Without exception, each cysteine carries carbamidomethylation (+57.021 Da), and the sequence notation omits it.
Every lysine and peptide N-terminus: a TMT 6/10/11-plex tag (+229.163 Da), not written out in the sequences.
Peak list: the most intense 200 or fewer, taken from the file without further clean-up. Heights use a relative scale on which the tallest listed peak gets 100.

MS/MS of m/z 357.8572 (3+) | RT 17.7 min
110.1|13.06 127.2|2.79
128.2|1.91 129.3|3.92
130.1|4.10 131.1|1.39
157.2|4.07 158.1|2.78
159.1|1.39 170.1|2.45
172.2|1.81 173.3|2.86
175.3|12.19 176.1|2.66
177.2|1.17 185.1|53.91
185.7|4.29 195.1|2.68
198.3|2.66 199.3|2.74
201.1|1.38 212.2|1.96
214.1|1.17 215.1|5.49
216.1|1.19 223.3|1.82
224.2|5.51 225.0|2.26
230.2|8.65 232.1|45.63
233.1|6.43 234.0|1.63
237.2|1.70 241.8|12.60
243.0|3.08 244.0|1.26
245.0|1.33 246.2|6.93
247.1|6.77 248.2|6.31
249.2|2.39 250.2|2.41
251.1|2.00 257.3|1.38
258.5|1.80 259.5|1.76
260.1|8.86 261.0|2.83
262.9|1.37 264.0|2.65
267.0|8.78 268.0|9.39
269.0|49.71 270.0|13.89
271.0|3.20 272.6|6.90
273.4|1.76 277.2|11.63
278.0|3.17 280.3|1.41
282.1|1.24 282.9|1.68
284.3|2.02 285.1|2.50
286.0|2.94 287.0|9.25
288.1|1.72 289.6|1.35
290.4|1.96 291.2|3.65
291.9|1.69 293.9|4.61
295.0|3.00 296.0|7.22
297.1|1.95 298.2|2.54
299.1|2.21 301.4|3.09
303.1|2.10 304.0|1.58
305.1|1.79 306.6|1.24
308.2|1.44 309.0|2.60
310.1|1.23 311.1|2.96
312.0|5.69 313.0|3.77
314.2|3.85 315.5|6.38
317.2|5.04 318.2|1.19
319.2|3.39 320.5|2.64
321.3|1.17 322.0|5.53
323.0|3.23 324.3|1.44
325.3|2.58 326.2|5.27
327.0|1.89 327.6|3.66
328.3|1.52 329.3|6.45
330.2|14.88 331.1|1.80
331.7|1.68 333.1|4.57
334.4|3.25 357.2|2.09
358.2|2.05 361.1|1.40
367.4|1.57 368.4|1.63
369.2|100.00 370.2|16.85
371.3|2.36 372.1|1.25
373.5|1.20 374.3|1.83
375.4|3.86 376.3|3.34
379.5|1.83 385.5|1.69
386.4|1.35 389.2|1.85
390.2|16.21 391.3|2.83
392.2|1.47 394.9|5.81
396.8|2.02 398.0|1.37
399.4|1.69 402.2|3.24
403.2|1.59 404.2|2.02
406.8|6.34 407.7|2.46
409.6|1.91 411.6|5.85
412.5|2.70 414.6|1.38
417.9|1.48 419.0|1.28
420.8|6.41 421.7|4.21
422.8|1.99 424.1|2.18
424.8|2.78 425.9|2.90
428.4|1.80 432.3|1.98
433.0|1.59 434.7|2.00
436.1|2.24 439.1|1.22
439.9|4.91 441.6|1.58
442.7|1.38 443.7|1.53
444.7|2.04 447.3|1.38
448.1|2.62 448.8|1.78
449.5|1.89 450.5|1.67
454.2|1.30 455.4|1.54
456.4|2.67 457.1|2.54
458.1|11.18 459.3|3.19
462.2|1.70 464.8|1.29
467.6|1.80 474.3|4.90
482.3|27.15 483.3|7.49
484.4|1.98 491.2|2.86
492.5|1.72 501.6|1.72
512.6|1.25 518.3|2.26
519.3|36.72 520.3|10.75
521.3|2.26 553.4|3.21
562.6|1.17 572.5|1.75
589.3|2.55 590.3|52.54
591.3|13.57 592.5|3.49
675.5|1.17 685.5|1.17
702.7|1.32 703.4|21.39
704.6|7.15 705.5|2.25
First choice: CEALHGR (prob. 99%)
Modified residues: only the fixed ones | Theoretical neutral mass: 1070.5494 Da | Error: +0.3 ppm | Share of listed intensity explained: 45% | Bond coverage: 6 of 6 | Protein: Casein kinase I (PECAL_2P14420, A0A8J2WV06) | Protein positions: 117-123 | Measured neutral mass: 1070.550 Da | Order not shown by the fragments: none
Marked peaks: y1 +R at 175.3; y2 +G at 232.1; y3 +H at 369.2; y4 +L at 482.3; y4++ at 241.8; y5 +A at 553.4; y5++ at 277.2; b1 +C at 390.2; b2 +E at 519.3; b2++ at 260.1; b3 +A at 590.3; b4 +L at 703.4; y3++ or y5+++ at 185.1; imm. H at 110.1; y3 isotope at 370.2; b1 isotope at 391.3; y4 isotope at 483.3; b2 isotope at 520.3; b3 isotope at 591.3; b4 isotope at 704.6

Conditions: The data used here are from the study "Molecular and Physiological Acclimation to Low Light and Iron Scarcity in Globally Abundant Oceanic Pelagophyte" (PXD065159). The sample under study is from Pelagomonas calceolata. Sample details: strain: CCMP1756; material: cells; medium: Aquil synthetic seawater; mixed conditions: iron replete, deplete and resupply at high and low light, day and night, plus pooled reference; fraction: 3. Digest: trypsin. Acquired on LTQ Orbitrap Velos with CID. Expect fragment mass errors of up to 0.5 m/z.